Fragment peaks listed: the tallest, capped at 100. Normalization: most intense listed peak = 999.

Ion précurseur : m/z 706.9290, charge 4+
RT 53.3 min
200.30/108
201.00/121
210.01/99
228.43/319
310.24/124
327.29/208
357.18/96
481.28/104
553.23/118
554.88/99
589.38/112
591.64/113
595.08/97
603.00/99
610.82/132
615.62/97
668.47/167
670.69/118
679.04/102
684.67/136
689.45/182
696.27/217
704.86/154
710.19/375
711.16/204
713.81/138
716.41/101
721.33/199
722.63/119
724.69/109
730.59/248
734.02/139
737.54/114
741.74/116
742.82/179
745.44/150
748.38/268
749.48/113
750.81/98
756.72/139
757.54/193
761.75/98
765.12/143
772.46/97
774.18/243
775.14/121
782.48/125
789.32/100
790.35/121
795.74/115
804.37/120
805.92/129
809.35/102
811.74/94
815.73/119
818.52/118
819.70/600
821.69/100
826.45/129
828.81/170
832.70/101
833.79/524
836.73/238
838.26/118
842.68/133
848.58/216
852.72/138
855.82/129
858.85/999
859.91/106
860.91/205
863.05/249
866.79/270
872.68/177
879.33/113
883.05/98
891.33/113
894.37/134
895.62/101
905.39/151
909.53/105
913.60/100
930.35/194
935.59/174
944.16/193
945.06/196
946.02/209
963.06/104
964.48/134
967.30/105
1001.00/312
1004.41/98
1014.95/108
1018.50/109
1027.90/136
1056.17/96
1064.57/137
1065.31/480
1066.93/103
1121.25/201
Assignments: 200.30 (a2) | 228.43 (b2) | 327.29 (b3) | 710.19 (y18^3+ or b14^2+) | 833.79 (y22^3+) | 858.85 (y14^2+) | 944.16 (y15^2+) | 1001.00 (y16^2+) | 1121.25 (y19^2+)
Peptide: NLVSGILGAIK(+43.01)PVNKVLYITFPIRR
Est. probability: 0.75
Precursor neutral mass: 2823.687 Da

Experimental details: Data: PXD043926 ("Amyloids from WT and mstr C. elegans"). The sample was obtained from Caenorhabditis elegans. Peptides were generated by digestion with trypsin. These are HCD spectra acquired on Orbitrap Fusion Lumos. Expect fragment mass errors of up to 0.5 m/z.